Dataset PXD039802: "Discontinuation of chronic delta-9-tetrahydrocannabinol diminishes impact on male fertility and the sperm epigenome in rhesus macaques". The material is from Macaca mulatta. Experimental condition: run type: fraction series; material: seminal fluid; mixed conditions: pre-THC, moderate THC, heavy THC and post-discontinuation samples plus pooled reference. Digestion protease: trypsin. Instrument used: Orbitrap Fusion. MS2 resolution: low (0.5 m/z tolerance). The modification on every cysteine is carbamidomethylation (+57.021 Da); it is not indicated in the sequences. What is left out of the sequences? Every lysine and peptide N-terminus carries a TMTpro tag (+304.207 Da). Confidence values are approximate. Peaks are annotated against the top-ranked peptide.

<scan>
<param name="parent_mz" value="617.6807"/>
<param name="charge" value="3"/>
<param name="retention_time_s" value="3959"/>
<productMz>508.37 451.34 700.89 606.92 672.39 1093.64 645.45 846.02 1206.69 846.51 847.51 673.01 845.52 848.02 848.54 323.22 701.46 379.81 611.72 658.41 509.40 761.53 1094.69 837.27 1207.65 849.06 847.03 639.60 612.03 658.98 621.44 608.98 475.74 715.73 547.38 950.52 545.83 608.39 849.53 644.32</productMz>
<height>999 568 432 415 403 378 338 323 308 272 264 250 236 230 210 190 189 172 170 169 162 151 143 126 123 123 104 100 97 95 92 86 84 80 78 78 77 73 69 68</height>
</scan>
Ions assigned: 451.34 is y1 +K | 508.37 is y2 +G | 645.45 is y3 +H | 323.22 is y3++ | 379.81 is y4++ +L | 545.83 is y7++ +CGD | 547.38 is b2 +EL | 761.53 is b4 +TI | 1093.64 is b7 +CGD | 1206.69 is b8 +L | 672.39 is b9++ +H | 700.89 is b10++ +G | 611.72 is parent-H2O+++ | 509.40 is y2 isotope | 1094.69 is b7 isotope | 1207.65 is b8 isotope
Hits:
- ELTICGDLHGK, probability 0.99
Modifications: only the fixed ones
Molecular formula: C68[13C]14H137N17[15N]4O24S
Precursor error: -0.8 ppm
Bonds covered: 6 of 10
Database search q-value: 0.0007
Protein match: Serine/threonine-protein phosphatase with EF-hands (PPEF1, F7C4V6)
Taxon: Macaca mulatta
Neutral mass: 1850.020 Da
Order taken from the database: E1-L2, T3-I4, C5-D7